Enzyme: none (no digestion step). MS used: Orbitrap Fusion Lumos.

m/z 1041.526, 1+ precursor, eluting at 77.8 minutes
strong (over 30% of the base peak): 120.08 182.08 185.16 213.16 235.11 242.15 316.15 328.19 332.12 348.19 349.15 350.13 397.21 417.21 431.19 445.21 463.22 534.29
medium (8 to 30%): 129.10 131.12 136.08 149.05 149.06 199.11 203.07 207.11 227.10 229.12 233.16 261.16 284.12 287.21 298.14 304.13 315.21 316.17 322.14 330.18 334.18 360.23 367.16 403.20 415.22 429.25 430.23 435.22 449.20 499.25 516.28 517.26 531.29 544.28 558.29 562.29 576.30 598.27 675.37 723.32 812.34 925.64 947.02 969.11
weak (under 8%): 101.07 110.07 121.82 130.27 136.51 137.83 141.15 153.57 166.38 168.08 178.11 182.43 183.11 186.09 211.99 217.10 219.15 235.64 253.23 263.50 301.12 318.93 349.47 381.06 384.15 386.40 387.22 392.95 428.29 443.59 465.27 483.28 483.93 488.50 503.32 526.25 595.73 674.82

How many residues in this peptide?
The peptide is 9 residues long.

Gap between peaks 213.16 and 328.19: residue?
Peak-to-peak difference 115.03; matches aspartate (D), residue mass 115.03.

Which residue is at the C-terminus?
Tyrosine, written Y.

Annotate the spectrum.
182.08 (y1), 367.16 (y3), 213.16 (b2), 328.19 (b3), 415.22 (b4), 562.29 (b5), 675.37 (b6), 349.15 (y3-H2O), 463.22 (y4-NH3), 812.34 (y7-NH3), 397.21 (b4-H2O), 544.28 (b5-H2O), 185.16 (a2), 387.22 (a4), 534.29 (a5), 298.14 (int(LDS-H2O)), 316.15 (int(LDS)), 330.18 (int(SFL-H2O)), 332.12 (int(DSF-H2O)), 348.19 (int(SFL)), 350.13 (int(DSF)), 101.07 (Imm-Q), 120.08 (Imm-F), 136.08 (Imm-Y)

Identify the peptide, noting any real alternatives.
VLDSFLQGY
How sure: 0.98